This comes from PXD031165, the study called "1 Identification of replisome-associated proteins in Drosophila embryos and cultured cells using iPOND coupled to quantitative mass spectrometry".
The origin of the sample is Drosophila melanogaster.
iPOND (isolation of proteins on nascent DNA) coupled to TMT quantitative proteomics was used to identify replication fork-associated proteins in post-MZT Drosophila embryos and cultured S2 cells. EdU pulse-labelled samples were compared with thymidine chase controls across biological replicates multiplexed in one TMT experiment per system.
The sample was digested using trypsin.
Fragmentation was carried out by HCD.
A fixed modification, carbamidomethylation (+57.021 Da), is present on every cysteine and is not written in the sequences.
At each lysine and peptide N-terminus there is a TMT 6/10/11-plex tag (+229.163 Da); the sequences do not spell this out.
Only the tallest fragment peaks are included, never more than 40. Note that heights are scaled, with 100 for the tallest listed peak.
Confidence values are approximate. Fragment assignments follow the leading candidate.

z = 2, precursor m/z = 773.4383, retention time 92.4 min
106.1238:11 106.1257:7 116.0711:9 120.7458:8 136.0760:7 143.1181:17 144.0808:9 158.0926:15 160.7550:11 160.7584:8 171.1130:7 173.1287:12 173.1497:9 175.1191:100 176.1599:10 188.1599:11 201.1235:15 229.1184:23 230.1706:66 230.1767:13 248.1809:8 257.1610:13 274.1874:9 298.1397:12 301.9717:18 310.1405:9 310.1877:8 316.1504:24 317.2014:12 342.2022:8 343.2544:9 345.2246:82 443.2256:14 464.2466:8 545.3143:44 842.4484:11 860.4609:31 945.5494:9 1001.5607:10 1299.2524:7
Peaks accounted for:
mz,ion
175.1191,y1
274.1874,y2
345.2246,y3
1001.5607,y9
317.2014,b1
545.3143,b3
860.4609,b6
158.0926,y1-NH3
257.1610,y2-NH3
443.2256,y4-NH3
842.4484,b6-H2O
143.1181,internal-AV-CO
171.1130,internal-AV
173.1287,internal-SI-CO
201.1235,internal-SI
229.1184,internal-LD
298.1397,internal-LDS-H2O
316.1504,internal-LDS
342.2022,internal-LDL
230.1706,whole tag
Proposed sequence: SLDLDSIIDAVR
Estimated confidence: high, 99%
Modified residues: only the fixed ones
Elemental formula: C64[13C]4H117N16[15N]O23
Theoretical neutral mass: 1544.8613 Da
Mass error: +0.5 ppm
Matched intensity: 73%
Backbone bonds with an ion: 6 of 11
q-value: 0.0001
Observed mass: 1544.862 Da
Order not fixed by the main ion series: L2-D3, L4-S6, I7-D9